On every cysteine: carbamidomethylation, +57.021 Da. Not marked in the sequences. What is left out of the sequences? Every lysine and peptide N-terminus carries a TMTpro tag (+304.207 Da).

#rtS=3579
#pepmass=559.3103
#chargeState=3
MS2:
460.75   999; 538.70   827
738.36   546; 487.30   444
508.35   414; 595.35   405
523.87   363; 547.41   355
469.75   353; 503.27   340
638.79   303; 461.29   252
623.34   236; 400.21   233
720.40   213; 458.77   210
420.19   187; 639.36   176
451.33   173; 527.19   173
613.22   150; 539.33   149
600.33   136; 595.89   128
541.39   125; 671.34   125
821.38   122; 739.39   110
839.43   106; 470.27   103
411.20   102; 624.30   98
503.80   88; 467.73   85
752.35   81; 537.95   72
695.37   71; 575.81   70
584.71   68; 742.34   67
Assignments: b7-H2O²⁺ (460.75), y4 (738.36), y2 (508.35), b7²⁺ (469.75), y3 (623.34), y4-H2O (720.40), b6²⁺ (420.19), y1 (451.33), b8²⁺ or y8²⁺ (527.19), b10²⁺ or y10²⁺ (613.22), y4 isotope (739.39), b6 (839.43), b5 (752.35), b4 (695.37), b9-H2O²⁺ (575.81), b9²⁺ (584.71)
Likeliest peptide: FATAGSVDDGK
Posterior probability: 99%
Modified residues: only the fixed ones; Molecular formula: C61[13C]14H120N14[15N]4O24; Precursor mass error: +1.0 ppm; Matched intensity: 43%; Neutral mass: 1674.909 Da; Residues the ladder does not order: F1-A4

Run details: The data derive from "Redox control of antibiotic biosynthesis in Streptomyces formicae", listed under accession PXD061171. Organism of origin: Streptomyces formicae. Conditions of this sample: material: whole-cell biomass; medium: SFM agar; time: 5 days growth. Digestion enzyme: trypsin. Data were collected with CID fragmentation on Orbitrap Eclipse. Fragment m/z values are accurate only to about 0.5.